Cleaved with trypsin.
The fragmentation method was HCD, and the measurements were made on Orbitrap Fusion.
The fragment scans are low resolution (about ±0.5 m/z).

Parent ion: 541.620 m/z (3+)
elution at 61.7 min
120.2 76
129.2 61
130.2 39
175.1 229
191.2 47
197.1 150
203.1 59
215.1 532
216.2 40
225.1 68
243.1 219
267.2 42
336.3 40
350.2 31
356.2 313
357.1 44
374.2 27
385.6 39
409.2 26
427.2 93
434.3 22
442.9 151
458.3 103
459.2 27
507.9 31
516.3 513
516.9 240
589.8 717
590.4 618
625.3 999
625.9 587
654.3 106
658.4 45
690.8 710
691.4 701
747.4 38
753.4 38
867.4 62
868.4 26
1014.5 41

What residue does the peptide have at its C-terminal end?
Arginine, written R.

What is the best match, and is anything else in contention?
ELMAFFNVGRPSVR
Match probability: 0.99

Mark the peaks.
{"y11++": 625.3, "y10++": 589.8, "y12++": 690.8, "a2": 215.1, "y9++": 516.3, "b3-H2O": 356.2, "y1": 175.1, "b2": 243.1, "y8++": 442.9, "y6-NH3": 654.3, "y4": 458.3, "b7++ or b4-H2O": 427.2, "immonium F": 120.2, "b2-H2O": 225.1, "y8-NH3": 867.4, "b3-H2O M+1": 357.1, "y6++": 336.3, "y7++": 385.6, "y13++": 747.4, "y7-NH3": 753.4, "b3": 374.2, "y4 M+1": 459.2, "y8-NH3 M+1": 868.4}

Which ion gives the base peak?
The peak at m/z 625.3 belongs to y11++, i.e. the last 11 residues (AFFNVGRPSVR), charge 2+.

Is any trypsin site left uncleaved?
No missed sites.